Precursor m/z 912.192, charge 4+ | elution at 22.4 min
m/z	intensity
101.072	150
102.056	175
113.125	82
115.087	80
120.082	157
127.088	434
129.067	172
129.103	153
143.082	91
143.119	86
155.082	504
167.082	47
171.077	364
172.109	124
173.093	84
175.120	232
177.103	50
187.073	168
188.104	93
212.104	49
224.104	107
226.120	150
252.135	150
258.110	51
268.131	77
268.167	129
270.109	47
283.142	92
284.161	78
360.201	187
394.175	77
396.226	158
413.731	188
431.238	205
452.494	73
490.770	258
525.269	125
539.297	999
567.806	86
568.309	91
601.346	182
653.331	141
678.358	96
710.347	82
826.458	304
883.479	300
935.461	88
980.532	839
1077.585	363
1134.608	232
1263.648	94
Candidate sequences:
#1 AGEPGLQGPAGPPGEKGEPGDDGPSGAEGPPGPQGLAGQR | high, 90%
PTMs: none
Monoisotopic mass: 3644.7091 Da
Backbone bonds with an ion: 16 of 39
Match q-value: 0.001
Protein match: Collagen alpha-1(II) chain (COL2A1, P02458)
Residues: 941-980
Species: Homo sapiens
Observed mass: 3644.739 Da
Matched peaks:
101.072	150	a_2
102.056	175	imm E
113.125	82	unassigned
115.087	80	unassigned
120.082	157	unassigned
127.088	434	internal PG-CO
129.067	172	b_2
129.103	153	unassigned
143.082	91	unassigned
143.119	86	unassigned
155.082	504	internal PG
167.082	47	unassigned
171.077	364	unassigned
172.109	124	unassigned
173.093	84	unassigned
175.120	232	y_1
177.103	50	unassigned
187.073	168	internal GE
188.104	93	unassigned
212.104	49	unassigned
224.104	107	unassigned
226.120	150	internal PQ
252.135	150	internal GPP
258.110	51	b_3
268.131	77	unassigned
268.167	129	internal PGL
270.109	47	internal PGD
283.142	92	internal QGP
284.161	78	unassigned
360.201	187	y_3
394.175	77	b_5-H2O
396.226	158	internal PGLQ
413.731	188	y_8^2+
431.238	205	y_4
452.494	73	unassigned
490.770	258	y_10^2+
525.269	125	b_6
539.297	999	y_11^2+
567.806	86	y_12^2+
568.309	91	y_12^2+ isotope
601.346	182	y_6
653.331	141	b_7
678.358	96	unassigned
710.347	82	b_8
826.458	304	y_8
883.479	300	y_9
935.461	88	b_11
980.532	839	y_10
1077.585	363	y_11
1134.608	232	y_12
1263.648	94	y_13

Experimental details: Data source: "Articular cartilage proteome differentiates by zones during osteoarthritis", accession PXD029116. Species of origin: Homo sapiens. Laser microdissection of cartilage zones, in situ trypsin digestion with RapiGest, label-free data-dependent LC-MS/MS on Q Exactive with Dionex Ultimate 3000 nanoLC. Recorded for this sample: material: articular cartilage; extract: superficial zone. Proteins were cut into peptides with trypsin. The data come from Q Exactive.